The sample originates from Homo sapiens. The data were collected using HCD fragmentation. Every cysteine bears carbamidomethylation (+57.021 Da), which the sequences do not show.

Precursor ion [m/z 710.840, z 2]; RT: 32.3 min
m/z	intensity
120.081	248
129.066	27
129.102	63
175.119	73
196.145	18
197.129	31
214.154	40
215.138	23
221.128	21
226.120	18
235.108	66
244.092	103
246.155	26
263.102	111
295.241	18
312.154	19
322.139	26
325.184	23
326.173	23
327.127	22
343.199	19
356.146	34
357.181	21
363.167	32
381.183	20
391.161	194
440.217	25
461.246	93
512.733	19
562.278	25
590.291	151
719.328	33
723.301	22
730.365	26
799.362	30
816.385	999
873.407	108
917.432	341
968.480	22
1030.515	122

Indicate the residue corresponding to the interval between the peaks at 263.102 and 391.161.
Delta = 128.059; match: glutamine (Q) (residue mass 128.059).

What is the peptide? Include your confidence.
FDQLTPEESQAR
Chance of being right: 0.99

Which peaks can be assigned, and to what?
y1 at 175.119 | y2 at 246.155 | y4 at 461.246 | y5 at 590.291 | y6 at 719.328 | y7 at 816.385 | y8 at 917.432 | y9 at 1030.515 | b2 at 263.102 | b3 at 391.161 | y7-NH3 at 799.362 | a2 at 235.108 | a3 at 363.167 | int. LT-H2O at 197.129 | int. LT at 215.138 | int. DQ at 244.092 | int. QLT-H2O at 325.184 | int. QLT at 343.199 | int. PEE at 356.146 | immonium F at 120.081

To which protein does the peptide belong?
Reticulocalbin-3 (RCN3, Q96D15), residues 68 to 79.

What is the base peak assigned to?
The peak at m/z 816.385 is the ion y7, which here means the last 7 residues (PEESQAR), charge 1+.

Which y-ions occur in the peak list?
y1, y2, y4, y5, y6, y7, y8 and y9.